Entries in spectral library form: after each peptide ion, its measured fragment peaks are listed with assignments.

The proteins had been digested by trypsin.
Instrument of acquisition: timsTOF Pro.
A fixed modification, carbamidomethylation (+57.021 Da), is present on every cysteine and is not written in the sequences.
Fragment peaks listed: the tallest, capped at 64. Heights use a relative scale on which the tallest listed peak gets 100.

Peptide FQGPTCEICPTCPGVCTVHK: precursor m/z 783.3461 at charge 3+
276.131 : 3 <b2+>
333.152 : 6 <b3+>
341.125 : 5
449.231 : 14 <y8++>
484.284 : 3 <y4+>
485.225 : 5
491.168 : 4
501.158 : 3
527.188 : 3
530.250 : 9
545.202 : 4
565.222 : 3
601.264 : 2 <internal PTCEI>
614.290 : 3 <internal PGVCTV>
637.259 : 2
640.614 : 3
644.313 : 10 <y5+>
646.318 : 3
654.286 : 3
655.237 : 4
658.287 : 10
674.289 : 2
691.290 : 7 <b6+>
694.277 : 2
709.314 : 8
723.356 : 3
751.354 : 3
769.359 : 4
774.371 : 2
777.339 : 3 <prec-H2O+++>
785.285 : 2
789.322 : 3
800.407 : 15 <y7+>
802.315 : 3 <b7-H2O+>
818.320 : 6
820.326 : 18 <b7+>
822.324 : 5
897.457 : 100 <y8+>
915.385 : 7 <b8-H2O+>
928.365 : 4
933.408 : 28 <b8+>
1027.940 : 3 <y18-H2O++>
1057.487 : 35 <y9+>
1065.439 : 4 <a9+>
1075.424 : 5 <b9-H2O+>
1076.410 : 6 <b9-NH3+>
1093.438 : 24 <b9+>
1158.527 : 5 <y10+>
1238.584 : 3
1255.588 : 66 <y11+>
1269.501 : 2
1291.546 : 9 <b11+>
1397.609 : 3 <y12-H2O+>
1415.615 : 18 <y12+>
1451.603 : 2
1641.741 : 3
2015.872 : 13 <y17+>
2053.891 : 4
2072.891 : 76 <y18+>
2200.930 : 5 <y19+>
2202.933 : 4
2312.010 : 4
2331.010 : 17
2347.014 : 19
Reliability: almost certain, 99%

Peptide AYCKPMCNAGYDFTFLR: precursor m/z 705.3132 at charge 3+
229.099 : 7 <internal PM>
272.104 : 8
357.281 : 6
385.178 : 6
389.131 : 10 <internal PMC>
391.209 : 6
395.133 : 6 <b3+>
415.145 : 7
435.268 : 11 <y3+>
477.683 : 8
519.295 : 6 <y4-NH3+>
536.317 : 25 <y4+>
565.603 : 6
574.206 : 6 <internal PMCNA>
588.424 : 5
614.208 : 6
631.228 : 7 <internal PMCNAG>
631.289 : 7
636.750 : 5
649.256 : 9
667.263 : 8
676.289 : 9
683.385 : 50 <y5+>
685.392 : 15
692.342 : 6
694.283 : 12
703.303 : 10
713.287 : 8
751.320 : 8 <b6+>
781.386 : 10 <y6-NH3+>
791.297 : 5
798.408 : 93 <y6+>
798.433 : 11
840.880 : 6
841.375 : 7
844.373 : 7
860.399 : 28 <y14++>
861.349 : 19
861.871 : 8
864.424 : 6
887.926 : 7
889.691 : 6
893.461 : 6
897.414 : 7
902.333 : 8
917.347 : 10
939.905 : 19
961.473 : 18 <y7+>
980.380 : 7
1018.496 : 100 <y8+>
1025.395 : 7 <b8+>
1028.482 : 6
1089.531 : 18 <y9+>
1089.565 : 5
1099.522 : 6
1203.583 : 10 <y10+>
1291.607 : 6
1574.680 : 11 <y13-NH3+>
1591.707 : 28 <y13+>
1651.763 : 9
1862.804 : 19 <y15-NH3+>
1878.806 : 37
1923.944 : 20
2116.996 : 9
Reliability: almost certain, 99%

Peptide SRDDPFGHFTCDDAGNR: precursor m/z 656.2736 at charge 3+
227.110 : 1 <b2-NH3+>
285.127 : 1
345.661 : 2
370.148 : 2
402.209 : 2
417.218 : 12 <y4+>
439.208 : 1 <internal PFGH>
443.490 : 1
457.162 : 1 <b4-NH3+>
458.172 : 1
474.192 : 18 <b4+>
516.235 : 3
528.724 : 1
530.235 : 5 <b9++>
532.246 : 9 <y5+>
566.231 : 1
567.262 : 1
571.243 : 3 <b5+>
572.254 : 2 <b10-NH3++>
596.744 : 3 <y10++>
597.246 : 3 <y10++ 13C>
642.935 : 1
647.275 : 5 <y6+>
651.767 : 1 <b11-H2O++>
661.273 : 1
690.318 : 3 <a6+>
718.285 : 2 <b12++>
718.313 : 10 <b6+>
718.791 : 4 <b12++ 13C>
738.339 : 1
747.340 : 3 <a7+>
775.334 : 29 <b7+>
775.396 : 1
775.804 : 3 <b13++>
776.365 : 1
776.797 : 2
799.305 : 1
807.297 : 15 <y7+>
862.336 : 1 <y15++>
884.401 : 22 <a8+>
890.337 : 2 <y8-H2O+>
908.350 : 21 <y8+>
912.392 : 24 <b8+>
1055.419 : 11 <y9+>
1160.511 : 7 <b10+>
1249.490 : 3 <y11+>
1475.602 : 5 <y13-H2O+>
1493.623 : 16 <y13+>
1948.791 : 22
1966.802 : 100 <prec+>
Reliability: almost certain, 99%